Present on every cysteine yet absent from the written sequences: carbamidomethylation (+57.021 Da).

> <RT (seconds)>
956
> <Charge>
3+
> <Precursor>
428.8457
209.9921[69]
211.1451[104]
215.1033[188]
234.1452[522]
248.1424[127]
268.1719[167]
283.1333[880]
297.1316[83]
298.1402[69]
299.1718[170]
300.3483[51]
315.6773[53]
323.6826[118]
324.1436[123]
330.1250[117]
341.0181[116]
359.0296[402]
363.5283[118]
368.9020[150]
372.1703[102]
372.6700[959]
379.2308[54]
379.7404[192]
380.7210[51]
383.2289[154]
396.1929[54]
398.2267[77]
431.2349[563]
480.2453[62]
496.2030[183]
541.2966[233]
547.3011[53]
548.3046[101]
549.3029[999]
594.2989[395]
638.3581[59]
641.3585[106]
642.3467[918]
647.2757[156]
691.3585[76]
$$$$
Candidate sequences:
1. R[+6.0201]S[+79.9663]PS[+79.9663]PYYSR[+6.0201] (prob. 99%)
Molecular formula: C37[13C]12H75N15O21P2
Matched intensity: 17%
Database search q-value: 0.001
Stretches of unproven order: R1-S2, P3-S4, S8-R9
Interpreted peaks:
ion	m/z
y2	268.1719
b5-H3PO4^2	297.1316
b2	330.1250
y3	431.2349
b4-H3PO4	496.2030
y4	594.2989
y5	691.3585

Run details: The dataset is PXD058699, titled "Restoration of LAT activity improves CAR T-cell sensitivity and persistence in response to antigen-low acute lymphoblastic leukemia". The sample under study is from Homo sapiens. Recorded for this sample: strain: Jurkat (CD22BBz CAR clone) co-incubated with NALM6; material: cells; time: 15 min co-incubation; extract: phosphopeptides (TiO2 and Fe-NTA enrichment); fraction: high pH fraction 6. Protein digestion was performed with trypsin. Spectra from Q Exactive HF-X, fragmentation method HCD.